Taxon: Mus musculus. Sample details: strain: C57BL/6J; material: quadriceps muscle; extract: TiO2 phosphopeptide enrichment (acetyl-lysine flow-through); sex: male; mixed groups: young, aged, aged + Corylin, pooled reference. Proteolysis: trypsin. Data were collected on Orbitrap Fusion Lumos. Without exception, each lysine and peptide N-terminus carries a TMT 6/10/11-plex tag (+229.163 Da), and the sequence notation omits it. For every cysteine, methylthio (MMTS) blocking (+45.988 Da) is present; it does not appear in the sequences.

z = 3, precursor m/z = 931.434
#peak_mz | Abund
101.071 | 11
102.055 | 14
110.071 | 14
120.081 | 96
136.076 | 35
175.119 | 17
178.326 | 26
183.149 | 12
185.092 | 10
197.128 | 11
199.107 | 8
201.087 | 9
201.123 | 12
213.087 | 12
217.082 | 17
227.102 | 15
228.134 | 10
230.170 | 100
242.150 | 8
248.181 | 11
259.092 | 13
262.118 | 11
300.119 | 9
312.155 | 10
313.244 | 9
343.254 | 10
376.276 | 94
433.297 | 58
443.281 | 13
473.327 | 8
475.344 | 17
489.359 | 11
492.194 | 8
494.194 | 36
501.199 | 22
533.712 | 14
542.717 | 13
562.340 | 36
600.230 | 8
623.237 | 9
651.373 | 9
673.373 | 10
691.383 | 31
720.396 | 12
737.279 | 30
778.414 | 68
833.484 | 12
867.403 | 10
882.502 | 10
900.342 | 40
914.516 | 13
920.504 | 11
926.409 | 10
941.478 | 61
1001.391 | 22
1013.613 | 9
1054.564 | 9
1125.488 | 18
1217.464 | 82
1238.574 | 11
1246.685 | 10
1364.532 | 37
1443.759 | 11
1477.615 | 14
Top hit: CN[Deamidated]ENYTTDFIFNLYSEEGK
Reliability: almost certain, 99%
Modifications: deamidation on N2; Monoisotopic mass: 2791.2763 Da; Bond coverage: 15 of 18; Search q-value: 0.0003; Protein: ATP-dependent 6-phosphofructokinase, muscle type (Pfkm, P47857); Residues: 631-649; Neutral mass: 2791.280 Da; Stretches of unproven order: C1-N2, T7-D8, F11-N12
Peaks accounted for: y1+ 376.276; y2+ 433.297; y3+ 562.340; y4+ 691.383; y5+ 778.414; y6+ 941.478; y7+ 1054.564; b2+ 494.194; b3+ 623.237; b4+ 737.279; b5+ 900.342; b6+ 1001.391; b8+ 1217.464; b9+ 1364.532; b10+ 1477.615; y4-H2O+ 673.373; int(TD) 217.082; int(NL) 228.134; int(EE) 259.092; int(FN) 262.118; imm. E 102.055; imm. F 120.081; imm. Y 136.076; tag ion 230.170